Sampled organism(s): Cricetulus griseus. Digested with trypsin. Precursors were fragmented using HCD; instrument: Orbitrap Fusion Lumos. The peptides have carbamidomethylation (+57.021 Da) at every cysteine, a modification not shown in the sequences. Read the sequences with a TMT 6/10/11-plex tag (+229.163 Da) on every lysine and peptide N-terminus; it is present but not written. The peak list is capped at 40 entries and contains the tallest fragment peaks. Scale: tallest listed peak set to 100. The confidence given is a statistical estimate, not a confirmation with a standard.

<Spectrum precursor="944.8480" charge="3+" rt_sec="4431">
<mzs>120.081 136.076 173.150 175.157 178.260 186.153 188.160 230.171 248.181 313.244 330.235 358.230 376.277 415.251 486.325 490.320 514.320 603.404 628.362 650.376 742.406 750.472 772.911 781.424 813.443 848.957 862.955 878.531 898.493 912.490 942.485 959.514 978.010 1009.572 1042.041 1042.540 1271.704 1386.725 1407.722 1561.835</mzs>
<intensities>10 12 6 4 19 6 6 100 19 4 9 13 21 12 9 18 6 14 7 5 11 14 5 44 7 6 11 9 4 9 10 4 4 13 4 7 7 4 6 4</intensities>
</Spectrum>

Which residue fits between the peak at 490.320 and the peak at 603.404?
Gap of 113.084 observed, consistent with residue mass 113.084 for leucine or isoleucine (L/I).

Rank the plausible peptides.
QGVNNAEKFDYVMQFLNK
Reliability: 0.99
Other contenders: -

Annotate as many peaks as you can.
| m/z | ion |
|---|---|
| 120.081 | imm(F) |
| 136.076 | imm(Y) |
| 230.171 | intact tag |
| 330.235 | a1 |
| 358.230 | b1 |
| 376.277 | y1 |
| 415.251 | b2 |
| 486.325 | a3 |
| 490.320 | y2 |
| 514.320 | b3 |
| 603.404 | y3 |
| 628.362 | b4 |
| 650.376 | b8++ |
| 742.406 | b5 |
| 750.472 | y4 |
| 772.911 | b10-NH3++ |
| 781.424 | b10++ |
| 813.443 | b6 |
| 862.955 | b11++ |
| 878.531 | y5 |
| 912.490 | b12++ |
| 942.485 | b7 |
| 978.010 | b13++ |
| 1009.572 | y6 |
| 1042.041 | b14++ |
| 1042.540 | b14++ isotope |
| 1271.704 | y8 |
| 1386.725 | y9 |
| 1561.835 | b10 |

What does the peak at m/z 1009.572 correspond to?
The peak at m/z 1009.572 belongs to y6, i.e. the last 6 residues (MQFLNK), charge 1+.

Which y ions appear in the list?
y1, y2, y3, y4, y5, y6, y8 and y9.